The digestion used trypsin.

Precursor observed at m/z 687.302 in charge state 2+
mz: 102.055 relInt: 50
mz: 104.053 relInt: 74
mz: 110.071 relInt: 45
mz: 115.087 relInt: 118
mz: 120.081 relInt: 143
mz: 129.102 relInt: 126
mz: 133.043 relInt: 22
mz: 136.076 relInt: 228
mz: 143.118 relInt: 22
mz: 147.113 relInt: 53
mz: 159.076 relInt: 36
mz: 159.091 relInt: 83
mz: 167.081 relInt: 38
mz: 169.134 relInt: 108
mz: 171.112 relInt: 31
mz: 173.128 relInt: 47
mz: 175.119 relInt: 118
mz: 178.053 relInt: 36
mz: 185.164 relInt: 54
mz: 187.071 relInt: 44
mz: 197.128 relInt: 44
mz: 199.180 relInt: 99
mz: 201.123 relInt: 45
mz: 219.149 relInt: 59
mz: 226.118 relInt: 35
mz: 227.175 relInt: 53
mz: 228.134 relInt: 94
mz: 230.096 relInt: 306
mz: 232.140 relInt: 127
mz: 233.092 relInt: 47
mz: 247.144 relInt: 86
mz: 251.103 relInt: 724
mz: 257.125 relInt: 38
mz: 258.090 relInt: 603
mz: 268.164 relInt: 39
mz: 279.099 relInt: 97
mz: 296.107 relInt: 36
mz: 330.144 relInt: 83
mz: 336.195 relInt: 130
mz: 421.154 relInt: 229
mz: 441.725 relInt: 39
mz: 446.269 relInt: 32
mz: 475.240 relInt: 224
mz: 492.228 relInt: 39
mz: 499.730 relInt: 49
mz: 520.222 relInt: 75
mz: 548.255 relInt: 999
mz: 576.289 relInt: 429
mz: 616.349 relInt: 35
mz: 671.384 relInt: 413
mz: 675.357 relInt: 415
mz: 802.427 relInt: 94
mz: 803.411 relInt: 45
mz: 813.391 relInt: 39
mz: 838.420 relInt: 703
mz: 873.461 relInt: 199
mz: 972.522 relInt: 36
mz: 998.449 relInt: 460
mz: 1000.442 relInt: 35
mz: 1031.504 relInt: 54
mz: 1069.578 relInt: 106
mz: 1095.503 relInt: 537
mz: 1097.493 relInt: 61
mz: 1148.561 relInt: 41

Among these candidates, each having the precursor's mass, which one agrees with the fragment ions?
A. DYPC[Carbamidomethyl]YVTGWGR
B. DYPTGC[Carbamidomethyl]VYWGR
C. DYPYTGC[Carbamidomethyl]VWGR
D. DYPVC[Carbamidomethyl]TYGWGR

Option A. Ion matches (b and y): 11 for A, 7 for B, 7 for C and 8 for D.

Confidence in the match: high
Labelled peaks:
133.04: Imm-C(cam)
136.08: Imm-Y
159.08: int TG
159.09: Imm-W
173.13: int VT-CO
175.12: y1
201.12: int VT
230.10: int PC[Carbamidomethyl]-CO
232.14: y2
251.10: a2
258.09: int PC[Carbamidomethyl]
279.10: b2
421.15: int YPC[Carbamidomethyl]
475.24: y4
499.73: y8²⁺
520.22: int PC[Carbamidomethyl]YV
548.26: y9²⁺
576.29: y5
675.36: y6
838.42: y7
998.45: y8
1095.50: y9